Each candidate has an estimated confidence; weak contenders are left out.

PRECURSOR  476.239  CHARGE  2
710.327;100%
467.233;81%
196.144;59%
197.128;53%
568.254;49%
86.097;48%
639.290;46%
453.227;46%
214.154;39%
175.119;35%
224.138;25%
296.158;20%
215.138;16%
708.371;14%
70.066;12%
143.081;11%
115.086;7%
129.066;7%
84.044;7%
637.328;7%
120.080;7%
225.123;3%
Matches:
#1 QLAADFMR (confidence 0.99)
Mods: none
Elemental formula: C41H66N12O12S
Monoisotopic mass: 950.4644 Da
Intensity explained: 76%
Source protein: ATP-dependent RNA helicase, specific for 23S rRNA (dbpA, Q88D75)
Position in protein: 196-203
Taxon: Pseudomonas putida
Fragment ions: 84.044: imm Q-NH3, 86.097: imm L/I, 115.086: int(AA-CO), 120.080: imm F, 143.081: int(AA), 175.119: y1+, 214.154: a2+, 224.138: b2-H2O+, 225.123: b2-NH3+, 296.158: b3-NH3+, 453.227: y3+, 467.233: p-H2O++, 568.254: y4+, 639.290: y5+, 710.327: y6+

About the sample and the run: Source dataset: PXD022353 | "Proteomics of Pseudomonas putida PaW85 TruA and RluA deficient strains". The sample originates from Pseudomonas putida KT2440. Conditions of this sample: strain: PaW85 (KT2440 isogenic); material: whole cells; genotype: truA deletion; medium: M9 glucose + casamino acids; time: mid-log phase. The protein sample was treated with trypsin for digestion. The measurements were made on LTQ Orbitrap XL.